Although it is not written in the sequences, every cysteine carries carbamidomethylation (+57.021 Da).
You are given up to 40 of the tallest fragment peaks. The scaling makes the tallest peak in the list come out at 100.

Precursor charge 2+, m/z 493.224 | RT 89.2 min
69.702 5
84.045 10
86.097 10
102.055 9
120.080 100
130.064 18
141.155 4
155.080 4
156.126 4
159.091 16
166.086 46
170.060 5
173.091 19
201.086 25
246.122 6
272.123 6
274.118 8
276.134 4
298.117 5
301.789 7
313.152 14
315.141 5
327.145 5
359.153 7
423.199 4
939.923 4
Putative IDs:
1. AEASWQFF - high
Mods: none
Molecular formula: C48H60N10O13
Theoretical neutral mass: 984.4341 Da
Share of listed intensity explained: 80%
Bond coverage: 5 of 7
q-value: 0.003
Precursor neutral mass: 984.433 Da
Termini: one end was not made by the enzyme
Order taken from the database: A1-E2, W5-Q6
Explained peaks:
- 84.045: imm E-18
- 102.055: imm E
- 120.080: imm F
- 159.091: imm W
- 166.086: y1
- 173.091: a2
- 201.086: b2
- 246.122: internal-SW-28
- 272.123: b3
- 274.118: internal-SW
- 276.134: internal-QF
- 313.152: y2
- 315.141: internal-WQ
- 359.153: b4
- 423.199: y3-18

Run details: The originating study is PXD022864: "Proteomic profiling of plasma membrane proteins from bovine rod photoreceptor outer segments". The study's record names Bos taurus and Mus musculus. The peptides result from digestion with trypsin. Instrument used: Q Exactive HF. Fragmentation used: HCD.